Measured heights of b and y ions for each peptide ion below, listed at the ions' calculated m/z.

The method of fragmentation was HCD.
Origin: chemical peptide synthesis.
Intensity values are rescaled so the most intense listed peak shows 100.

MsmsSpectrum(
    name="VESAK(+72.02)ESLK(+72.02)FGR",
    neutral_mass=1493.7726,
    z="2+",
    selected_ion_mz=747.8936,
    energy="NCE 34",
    mzs=np.array([175.119, 229.118, 232.140, 316.150, 379.209, 554.803, 579.325, 590.322, 692.409, 779.441, 908.484, 1108.600, 1179.637, 1266.669, 1395.711]),
    intensities=np.array([100, 62, 19, 12, 31, 9, 31, 8, 15, 75, 97, 61, 41, 82, 9]),
    label=["y1", "b2", "y2", "b3", "y3", "y8^2", "y4", "y9^2", "y5", "y6", "y7", "y8", "y9", "y10", "y11"]
)

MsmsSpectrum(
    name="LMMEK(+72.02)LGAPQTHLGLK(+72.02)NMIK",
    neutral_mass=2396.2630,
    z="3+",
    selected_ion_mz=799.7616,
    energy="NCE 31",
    mzs=np.array([147.113, 245.132, 260.197, 376.172, 391.237, 473.740, 505.215, 505.280, 586.296, 613.850, 705.331, 705.396, 726.406, 761.924, 790.402, 790.435, 818.415, 818.480, 846.977, 875.502, 947.035, 988.586, 1011.556, 1077.077, 1125.645, 1142.597, 1226.693, 1451.804, 1579.862]),
    intensities=np.array([98, 78, 30, 23, 5, 5, 32, 15, 16, 5, 14, 16, 90, 28, 8, 77, 10, 14, 100, 64, 18, 32, 44, 12, 22, 17, 20, 28, 13]),
    label=["y1", "b2", "y2", "b3", "y3", "b8^2", "b4", "y4", "b10^2", "y10^2", "b5", "y5", "y12^2", "y13^2", "b14^2", "y14^2", "b6", "y6", "y15^2", "y7", "y16^2", "y8", "y17^2", "y18^2", "y9", "y19^2", "y10", "y12", "y14"]
)

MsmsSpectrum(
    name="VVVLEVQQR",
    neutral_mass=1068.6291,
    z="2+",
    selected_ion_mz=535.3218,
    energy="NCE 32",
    mzs=np.array([175.119, 199.144, 298.213, 303.178, 386.719, 411.297, 431.236, 436.253, 485.788, 530.305, 540.339, 639.408, 659.347, 767.466, 772.431, 871.500, 895.525, 970.568]),
    intensities=np.array([19, 91, 21, 4, 5, 1, 11, 4, 1, 27, 1, 1, 63, 1, 72, 100, 1, 6]),
    label=["y1", "b2", "b3", "y2", "y6^2", "b4", "y3", "y7^2", "y8^2", "y4", "b5", "b6", "y5", "b7", "y6", "y7", "b8", "y8"]
)

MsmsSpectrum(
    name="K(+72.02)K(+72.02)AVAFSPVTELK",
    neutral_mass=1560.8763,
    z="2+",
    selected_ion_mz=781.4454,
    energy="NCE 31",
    mzs=np.array([147.113, 260.197, 343.708, 389.239, 395.229, 401.239, 472.277, 487.271, 490.287, 496.277, 536.805, 571.345, 587.329, 642.382, 681.387, 686.408, 773.440, 789.451, 876.483, 920.509, 973.535, 991.546, 1072.604, 1090.614, 1161.651, 1361.767]),
    intensities=np.array([14, 16, 1, 7, 1, 77, 100, 1, 30, 1, 1, 20, 2, 9, 4, 46, 34, 3, 10, 30, 1, 64, 4, 40, 93, 9]),
    label=["y1", "y2", "y6^2", "y3", "b6^2", "b2", "b3", "b8^2", "y4", "y9^2", "b9^2", "b4", "b10^2", "b5", "y12^2", "y6", "y7", "b6", "b7", "y8", "b8", "y9", "b9", "y10", "y11", "y12"]
)

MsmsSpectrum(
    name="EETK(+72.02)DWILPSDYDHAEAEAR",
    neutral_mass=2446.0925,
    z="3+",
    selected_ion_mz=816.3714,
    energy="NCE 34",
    mzs=np.array([175.119, 246.156, 259.092, 360.140, 375.199, 392.191, 446.236, 449.704, 531.236, 560.256, 575.278, 588.749, 632.265, 646.315, 675.283, 680.792, 737.334, 783.374, 793.876, 861.362, 886.916, 898.401, 944.429, 974.447, 1044.487, 1061.465, 1176.492, 1263.524, 1271.615, 1360.576, 1473.661, 1586.745]),
    intensities=np.array([14, 20, 7, 2, 2, 4, 7, 1, 5, 1, 10, 7, 11, 17, 3, 100, 32, 29, 2, 5, 1, 12, 7, 1, 1, 11, 7, 14, 7, 59, 10, 2]),
    label=["y1", "y2", "b2", "b3", "y3", "y7^2", "y4", "y8^2", "y9^2", "b4", "y5", "y10^2", "y11^2", "y6", "b5", "y12^2", "y13^2", "y7", "y14^2", "b6", "y15^2", "y8", "y16^2", "b7", "y17^2", "y9", "y10", "y11", "b10", "y12", "y13", "y14"]
)

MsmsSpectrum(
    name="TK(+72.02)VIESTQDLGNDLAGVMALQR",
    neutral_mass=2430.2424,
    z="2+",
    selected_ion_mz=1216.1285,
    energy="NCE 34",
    mzs=np.array([175.119, 302.171, 303.178, 401.239, 487.299, 618.339, 643.366, 774.429, 845.466, 958.550, 1244.637, 1244.642, 1357.726, 1472.753, 1788.891]),
    intensities=np.array([53, 100, 18, 71, 15, 30, 12, 25, 32, 34, 50, 50, 23, 18, 16]),
    label=["y1", "b2", "y2", "b3", "y4", "y5", "b5", "y7", "y8", "y9", "b11", "y12", "y13", "y14", "y17"]
)